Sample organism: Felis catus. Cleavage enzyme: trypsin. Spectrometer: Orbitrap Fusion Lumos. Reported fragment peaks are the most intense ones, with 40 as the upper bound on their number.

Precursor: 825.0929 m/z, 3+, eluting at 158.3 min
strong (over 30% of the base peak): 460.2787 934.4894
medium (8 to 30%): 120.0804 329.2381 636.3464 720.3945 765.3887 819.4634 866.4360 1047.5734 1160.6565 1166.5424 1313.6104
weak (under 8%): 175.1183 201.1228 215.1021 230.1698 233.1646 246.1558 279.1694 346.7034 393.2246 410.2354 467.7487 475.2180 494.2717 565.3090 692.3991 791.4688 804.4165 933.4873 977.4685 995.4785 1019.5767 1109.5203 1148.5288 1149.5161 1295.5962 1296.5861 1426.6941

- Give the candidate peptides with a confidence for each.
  {"[TMT6plex]-VMPYVDILFGNETEAATFAR": "99%"}

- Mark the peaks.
  120.08 imm(F); 175.12 y1; 215.10 internal VD; 230.17 tag ion; 246.16 y2; 329.24 b1; 393.22 y3; 460.28 b2; 475.22 internal PYVD; 494.27 y4; 565.31 y5; 636.35 y6; 692.40 a4; 720.39 b4; 765.39 y7; 791.47 a5; 819.46 b5; 866.44 y8; 934.49 b6; 977.47 y9-H2O; 995.48 y9; 1019.58 a7; 1047.57 b7; 1109.52 y10; 1148.53 y11-H2O; 1149.52 y11-NH3; 1160.66 b8; 1166.54 y11; 1295.60 y12-H2O; 1296.59 y12-NH3; 1313.61 y12; 1426.69 y13

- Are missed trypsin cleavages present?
  No.

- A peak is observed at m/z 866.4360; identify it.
  At m/z 866.4360 the ion is y8, which denotes the last 8 residues (TEAATFAR), charge 1+.